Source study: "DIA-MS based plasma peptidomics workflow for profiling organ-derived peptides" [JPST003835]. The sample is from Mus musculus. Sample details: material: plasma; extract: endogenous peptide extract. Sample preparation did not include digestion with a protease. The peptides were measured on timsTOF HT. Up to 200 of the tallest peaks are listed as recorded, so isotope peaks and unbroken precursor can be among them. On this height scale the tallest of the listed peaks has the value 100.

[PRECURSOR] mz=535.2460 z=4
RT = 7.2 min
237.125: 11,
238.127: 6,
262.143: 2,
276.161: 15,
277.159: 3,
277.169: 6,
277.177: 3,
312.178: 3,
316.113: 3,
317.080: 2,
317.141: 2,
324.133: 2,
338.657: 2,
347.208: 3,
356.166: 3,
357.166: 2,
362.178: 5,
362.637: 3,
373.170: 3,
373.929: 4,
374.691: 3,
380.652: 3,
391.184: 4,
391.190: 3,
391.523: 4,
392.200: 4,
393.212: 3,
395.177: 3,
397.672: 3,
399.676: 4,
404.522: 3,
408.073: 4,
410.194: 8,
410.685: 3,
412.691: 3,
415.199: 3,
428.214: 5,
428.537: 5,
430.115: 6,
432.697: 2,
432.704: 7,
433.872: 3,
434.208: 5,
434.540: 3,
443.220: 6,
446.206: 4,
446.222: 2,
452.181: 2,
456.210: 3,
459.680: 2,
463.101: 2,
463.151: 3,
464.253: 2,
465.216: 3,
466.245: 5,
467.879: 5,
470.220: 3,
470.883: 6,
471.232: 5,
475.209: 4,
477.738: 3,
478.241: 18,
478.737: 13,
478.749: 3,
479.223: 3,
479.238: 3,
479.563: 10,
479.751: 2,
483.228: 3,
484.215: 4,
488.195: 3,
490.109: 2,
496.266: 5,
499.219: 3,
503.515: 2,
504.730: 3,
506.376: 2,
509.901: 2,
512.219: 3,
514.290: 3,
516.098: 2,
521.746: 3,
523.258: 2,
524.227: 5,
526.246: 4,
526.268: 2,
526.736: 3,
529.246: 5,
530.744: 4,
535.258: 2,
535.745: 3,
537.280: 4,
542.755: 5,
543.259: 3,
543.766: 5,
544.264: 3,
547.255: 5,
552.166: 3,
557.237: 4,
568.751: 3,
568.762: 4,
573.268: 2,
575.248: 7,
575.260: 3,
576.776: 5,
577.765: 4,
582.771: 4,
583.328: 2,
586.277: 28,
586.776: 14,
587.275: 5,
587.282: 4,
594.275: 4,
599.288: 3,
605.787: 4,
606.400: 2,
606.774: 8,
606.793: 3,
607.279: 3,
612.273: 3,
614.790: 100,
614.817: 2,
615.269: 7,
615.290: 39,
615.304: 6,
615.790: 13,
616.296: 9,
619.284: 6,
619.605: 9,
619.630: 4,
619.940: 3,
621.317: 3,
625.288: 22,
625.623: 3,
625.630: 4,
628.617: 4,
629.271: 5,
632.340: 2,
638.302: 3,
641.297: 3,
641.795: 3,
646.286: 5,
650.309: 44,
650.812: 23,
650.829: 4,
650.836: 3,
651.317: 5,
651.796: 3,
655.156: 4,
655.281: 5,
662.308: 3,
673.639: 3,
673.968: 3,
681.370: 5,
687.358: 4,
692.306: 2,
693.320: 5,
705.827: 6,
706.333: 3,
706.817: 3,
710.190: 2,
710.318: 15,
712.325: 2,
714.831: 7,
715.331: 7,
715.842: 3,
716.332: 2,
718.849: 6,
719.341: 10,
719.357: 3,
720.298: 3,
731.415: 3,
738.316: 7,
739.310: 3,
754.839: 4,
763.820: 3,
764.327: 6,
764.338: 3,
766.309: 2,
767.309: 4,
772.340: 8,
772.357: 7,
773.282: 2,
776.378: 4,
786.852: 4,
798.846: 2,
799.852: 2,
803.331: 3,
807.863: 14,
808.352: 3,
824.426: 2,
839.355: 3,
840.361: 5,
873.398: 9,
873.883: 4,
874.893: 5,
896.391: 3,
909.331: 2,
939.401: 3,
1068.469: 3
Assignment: TYKMADEAGSEAHREGETR
Posterior probability: 99%
Lower-ranked matches: none found
Mods: none
Molecular formula: C86H136N28O34S
Precursor mass error: +2.5 ppm
Share of listed intensity explained: 46%
Bond coverage: 11 of 18
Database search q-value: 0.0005
Protein: Fibrinogen alpha chain (Fga, E9PV24)
Location: 522-540
Species: Mus musculus
Order not shown by the fragments: T1-Y2, A12-T18
Ions assigned: 614.790 y11 2+ | 650.309 y12 2+ | 615.290 y11 2+ isotope | 586.277 y10 2+ | 650.812 y12 2+ isotope | 625.288 y17 3+ | 478.241 y8 2+ | 710.318 b6 | 586.776 y10 2+ isotope | 807.863 y15 2+ | 615.790 y11 2+ 2nd isotope | 237.125 a2 | 616.296 y11 2+ 3rd isotope | 410.194 y11 3+ | 772.340 y14 2+ | 715.331 y13 2+ isotope | 714.831 y13 2+ | 705.827 y13-H2O 2+ | 764.327 y14-NH3 2+ isotope | 651.317 y12 2+ 2nd isotope | 542.755 y9 2+ | 655.281 b18 3+ | 434.208 y7-NH3 2+ | 362.178 y9 3+ | 587.275 y10 2+ 2nd isotope | 475.209 b9-H2O 2+ | 530.744 p-H2O 4+ | 391.184 y10 3+ | 605.787 y11-H2O 2+ | 446.206 internal-KMAD | 484.215 b9 2+ | 577.765 y10-NH3 2+ | 587.282 y10 2+ 2nd isotope | 543.259 y9 2+ isotope | 641.297 y12-H2O 2+ | 316.113 internal-ADE | 763.820 y14-NH3 2+ | 839.355 b7 | 641.795 y12-H2O 2+ isotope | 706.333 y13-H2O 2+ isotope | 625.623 y17 3+ isotope | 433.872 y12 3+ | 393.212 b3 | 573.268 y5-H2O | 692.306 b6-H2O | 798.846 y15-H2O 2+